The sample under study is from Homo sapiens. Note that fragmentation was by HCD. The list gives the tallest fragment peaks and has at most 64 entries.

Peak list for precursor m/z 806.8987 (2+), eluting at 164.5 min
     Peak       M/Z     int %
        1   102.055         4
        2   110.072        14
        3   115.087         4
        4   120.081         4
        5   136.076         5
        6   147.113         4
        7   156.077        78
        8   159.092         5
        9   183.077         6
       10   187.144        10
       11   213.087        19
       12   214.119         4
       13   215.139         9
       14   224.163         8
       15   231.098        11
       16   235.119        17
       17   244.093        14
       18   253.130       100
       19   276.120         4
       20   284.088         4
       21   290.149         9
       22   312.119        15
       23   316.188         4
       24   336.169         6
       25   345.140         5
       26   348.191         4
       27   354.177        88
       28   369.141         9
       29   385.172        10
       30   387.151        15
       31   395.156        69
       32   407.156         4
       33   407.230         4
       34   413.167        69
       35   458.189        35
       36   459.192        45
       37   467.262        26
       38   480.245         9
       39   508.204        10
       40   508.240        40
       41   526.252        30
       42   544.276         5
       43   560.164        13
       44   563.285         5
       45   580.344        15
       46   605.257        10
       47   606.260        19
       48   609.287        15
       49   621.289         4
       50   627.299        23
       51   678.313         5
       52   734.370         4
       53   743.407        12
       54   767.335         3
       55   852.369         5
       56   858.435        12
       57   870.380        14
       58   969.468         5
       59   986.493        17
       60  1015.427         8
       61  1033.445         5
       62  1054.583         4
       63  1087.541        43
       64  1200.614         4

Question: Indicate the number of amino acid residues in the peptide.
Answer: 14 residues in total.

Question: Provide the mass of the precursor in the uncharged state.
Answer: By the relation M = (m/z − 1.00728) × 2, M is 1611.783 Da.

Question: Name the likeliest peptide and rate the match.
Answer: [-17.0265]-QAETLTQDYIITPH
Estimated confidence: confident, 99%
Not ruled out: none

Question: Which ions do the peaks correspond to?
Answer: 156.077 y1+ | 253.130 y2+ | 354.177 y3+ | 467.262 y4+ | 580.344 y5+ | 743.407 y6+ | 858.435 y7+ | 986.493 y8+ | 1087.541 y9+ | 544.276 y9++ | 183.077 b2+ | 312.119 b3+ | 413.167 b4+ | 526.252 b5+ | 627.299 b6+ | 870.380 b8+ | 1033.445 b9+ | 235.119 y2-H2O+ | 336.169 y3-H2O+ | 969.468 y8-NH3+ | 395.156 b4-H2O+ | 508.240 b5-H2O+ | 609.287 b6-H2O+ | 852.369 b8-H2O+ | 385.172 a4+ | 187.144 int TL-CO | 213.087 int ET-H2O | 215.139 int TL | 231.098 int ET | 244.093 int QD | 316.188 int TLT | 345.140 int TQD | 407.156 int QDY | 508.204 int TQDY | 102.055 imm(E) | 110.072 imm(H) | 136.076 imm(Y)

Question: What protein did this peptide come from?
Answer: WD repeat-containing protein 70 (WDR70, Q9NW82), residues 521 to 534.